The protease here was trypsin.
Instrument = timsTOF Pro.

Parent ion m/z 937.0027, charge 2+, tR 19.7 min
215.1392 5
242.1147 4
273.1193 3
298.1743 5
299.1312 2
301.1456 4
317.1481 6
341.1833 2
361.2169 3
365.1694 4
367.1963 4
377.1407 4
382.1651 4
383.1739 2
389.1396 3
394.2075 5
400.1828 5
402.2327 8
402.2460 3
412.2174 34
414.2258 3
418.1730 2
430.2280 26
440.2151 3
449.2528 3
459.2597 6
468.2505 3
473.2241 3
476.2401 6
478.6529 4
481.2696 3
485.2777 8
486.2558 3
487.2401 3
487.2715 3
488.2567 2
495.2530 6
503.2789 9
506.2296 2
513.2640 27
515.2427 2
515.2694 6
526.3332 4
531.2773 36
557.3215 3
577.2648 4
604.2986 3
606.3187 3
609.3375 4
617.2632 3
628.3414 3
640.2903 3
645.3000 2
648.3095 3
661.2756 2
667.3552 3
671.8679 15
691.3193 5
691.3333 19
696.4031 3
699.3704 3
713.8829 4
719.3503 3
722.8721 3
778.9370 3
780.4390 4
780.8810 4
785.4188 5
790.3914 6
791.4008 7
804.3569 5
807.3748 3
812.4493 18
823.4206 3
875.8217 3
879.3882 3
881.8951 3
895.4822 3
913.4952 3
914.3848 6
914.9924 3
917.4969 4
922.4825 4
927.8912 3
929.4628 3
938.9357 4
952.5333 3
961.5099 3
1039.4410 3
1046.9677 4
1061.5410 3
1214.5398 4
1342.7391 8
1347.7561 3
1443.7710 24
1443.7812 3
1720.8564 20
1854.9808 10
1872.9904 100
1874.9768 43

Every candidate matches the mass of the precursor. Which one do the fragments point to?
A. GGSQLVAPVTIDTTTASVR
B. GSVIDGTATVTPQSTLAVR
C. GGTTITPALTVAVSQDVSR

Selected: C, GGTTITPALTVAVSQDVSR. b and y ions matched in the spectrum: 1 for A, 0 for B and 17 for C.

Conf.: very high, 99%
Fragment assignments: [(299.1312, "b4-18"), (317.1481, "b4"), (361.2169, "y3"), (402.2327, "a5"), (412.2174, "b5-18"), (430.2280, "b5"), (476.2401, "y4"), (503.2789, "a6"), (513.2640, "b6-18"), (531.2773, "b6"), (604.2986, "y5"), (628.3414, "b7"), (671.8679, "y13^2"), (691.3333, "y6"), (699.3704, "b8"), (713.8829, "y14-17^2"), (778.9370, "y15^2"), (790.3914, "y7"), (812.4493, "b9"), (895.4822, "b10-18"), (913.4952, "b10"), (1061.5410, "y10"), (1342.7391, "y13"), (1443.7812, "y14"), (1872.9904, "precursor")]